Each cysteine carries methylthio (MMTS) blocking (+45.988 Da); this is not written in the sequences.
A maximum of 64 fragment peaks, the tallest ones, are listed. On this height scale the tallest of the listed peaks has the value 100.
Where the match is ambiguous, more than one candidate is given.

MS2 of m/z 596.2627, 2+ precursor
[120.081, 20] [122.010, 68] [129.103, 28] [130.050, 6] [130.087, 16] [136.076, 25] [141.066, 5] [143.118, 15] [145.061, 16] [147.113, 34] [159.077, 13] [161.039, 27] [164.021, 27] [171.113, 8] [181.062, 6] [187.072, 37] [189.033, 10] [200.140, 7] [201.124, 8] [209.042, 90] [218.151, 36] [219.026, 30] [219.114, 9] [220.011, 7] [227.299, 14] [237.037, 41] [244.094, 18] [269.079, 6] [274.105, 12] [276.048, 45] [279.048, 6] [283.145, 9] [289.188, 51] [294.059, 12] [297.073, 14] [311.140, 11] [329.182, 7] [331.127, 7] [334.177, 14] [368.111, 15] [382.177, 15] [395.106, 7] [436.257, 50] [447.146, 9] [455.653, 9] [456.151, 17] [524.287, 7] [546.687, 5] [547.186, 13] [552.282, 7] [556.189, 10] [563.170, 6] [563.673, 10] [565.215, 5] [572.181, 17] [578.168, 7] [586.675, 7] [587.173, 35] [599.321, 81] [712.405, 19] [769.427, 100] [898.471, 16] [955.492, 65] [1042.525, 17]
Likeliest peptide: CSGEGIYFAAK
Est. probability: 99%
Competing matches: nothing close
Modified residues: only the fixed ones | Calculated monoisotopic mass: 1190.5100 Da | Intensity explained: 76% | Cleavages seen: 10 of 10 | Organism: Arabidopsis thaliana | Observed mass: 1190.511 Da
Annotation: y1 = 147.11; y2 = 218.15; y3 = 289.19; y4 = 436.26; y5 = 599.32; y6 = 712.41; y7 = 769.43; y8 = 898.47; y9 = 955.49; y10 = 1042.53; b2 = 237.04; b3 = 294.06; y1-H2O = 129.10; y1-NH3 = 130.09; y2-H2O = 200.14; y2-NH3 = 201.12; b2-H2O = 219.03; b3-H2O = 276.05; a1 = 122.01; a2 = 209.04; int(GI-CO) = 143.12; int(SG) = 145.06; int(GE-CO) = 159.08; int(GI) = 171.11; int(GE) = 187.07; int(FA) = 219.11; int(GEG) = 244.09; int(SGE) = 274.11; int(YF-CO) = 283.15; int(YF) = 311.14; int(SGEG) = 331.13; int(GIY) = 334.18; int(YFA) = 382.18; imm F = 120.08; imm Y = 136.08

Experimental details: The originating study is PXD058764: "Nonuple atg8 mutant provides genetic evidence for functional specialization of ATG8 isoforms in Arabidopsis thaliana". The sample under study is from Arabidopsis thaliana. Conditions of this sample: strain: Col-0; material: seedlings, 7-day-old; extract: streptavidin pull-down of biotinylated proteins, on-bead trypsin digest. Proteins were digested with trypsin. The measurements used Orbitrap Exploris 480 as the mass spectrometer and HCD for fragmentation.